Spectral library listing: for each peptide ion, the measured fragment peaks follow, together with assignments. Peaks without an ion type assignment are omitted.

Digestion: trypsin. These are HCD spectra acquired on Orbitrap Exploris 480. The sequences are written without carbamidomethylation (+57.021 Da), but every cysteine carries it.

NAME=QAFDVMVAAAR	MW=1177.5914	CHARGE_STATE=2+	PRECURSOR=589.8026
120.0796	85 <imm(F)>,
172.1063	45 <a2>,
175.1169	31 <y1>,
182.0905	37 <b2-H2O>,
200.1011	39 <b2>,
388.2277	36 <y4>,
444.1808	18 <b4-H2O>,
445.1709	59 <b4-NH3>,
487.2941	52 <y5>,
580.7915	73 <p-H2O++>,
618.3329	100 <y6>,
717.4066	52 <y7>,
832.4288	55 <y8>,
979.4919	95 <y9>
Chance of being right: 0.99